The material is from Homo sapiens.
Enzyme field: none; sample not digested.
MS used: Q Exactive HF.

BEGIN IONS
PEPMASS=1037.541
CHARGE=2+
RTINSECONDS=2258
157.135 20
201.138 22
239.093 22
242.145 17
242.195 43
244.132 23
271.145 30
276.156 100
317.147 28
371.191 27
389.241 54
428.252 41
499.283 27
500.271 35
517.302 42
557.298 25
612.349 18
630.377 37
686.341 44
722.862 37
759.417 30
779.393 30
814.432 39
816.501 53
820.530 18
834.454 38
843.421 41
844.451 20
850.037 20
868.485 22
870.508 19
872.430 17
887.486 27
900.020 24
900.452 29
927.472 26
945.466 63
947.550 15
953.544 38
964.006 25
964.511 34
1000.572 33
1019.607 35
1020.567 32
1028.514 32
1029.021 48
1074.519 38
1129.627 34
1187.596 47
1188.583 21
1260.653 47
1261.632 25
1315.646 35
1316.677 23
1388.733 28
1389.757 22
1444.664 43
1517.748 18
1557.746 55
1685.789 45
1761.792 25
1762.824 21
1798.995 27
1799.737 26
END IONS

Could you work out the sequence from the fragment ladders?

The precursor, m/z 1037.541 with charge state 2+, has neutral mass 2073.067 Da.

Starting from water plus a proton (19.018), the y series reads from the C-terminus:
y2 276.156: +257.138 = maybe E + K, or R + T; order not shown
y3 389.241: +113.085 = L/I
y4 517.302: +128.061 = Q
y5 630.377: +113.075 = L/I
y6 759.417: +129.040 = E
y7 887.486: +128.069 = Q
y8 1000.572: +113.086 = L/I
y9 1129.627: +129.055 = E
y10 1260.653: +131.026 = M
y11 1388.733: +128.080 = K
Interval from the last y ion to the full peptide (MH+): 685.34 = an unread stretch

The b series is read from the N-terminus and starts from a proton (1.007):
b? 428.252: +427.245 = an unread stretch
b? 557.298: +129.046 = E
b? 686.341: +129.043 = E
b? 814.432: +128.091 = K
b? 945.466: +131.034 = M
b? 1074.519: +129.053 = E
b? 1187.596: +113.077 = L/I
b? 1315.646: +128.050 = Q

Together the steps give <427.245>EEKMELQELQL<257.138>, with each open stretch written as its mass. L = Leu or Ile.

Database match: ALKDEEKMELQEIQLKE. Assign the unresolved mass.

427.245: ALKD, 427.243 by calculation
257.138: KE, 257.138 by calculation
Peptide mass: 2073.066 Da (calculated).

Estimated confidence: very strong
What each peak is: {"a2+": 157.135, "int(KD)": 244.132, "y2+": 276.156, "int(ELQ)": 371.191, "y3+": 389.241, "b4+": 428.252, "y4-H2O+": 499.283, "y4-NH3+": 500.271, "y4+": 517.302, "b5+": 557.298, "y5+": 630.377, "b6+": 686.341, "b12++": 722.862, "y6+": 759.417, "b13++": 779.393, "b7+": 814.432, "b14++": 843.421, "y14-H2O++": 872.430, "y7+": 887.486, "b8-H2O+": 927.472, "b8+": 945.466, "b16++": 964.006, "b16++ isotope": 964.511, "y8+": 1000.572, "p-NH3++": 1029.021, "b9+": 1074.519, "y9+": 1129.627, "b10+": 1187.596, "y10+": 1260.653, "b11+": 1315.646, "y11+": 1388.733}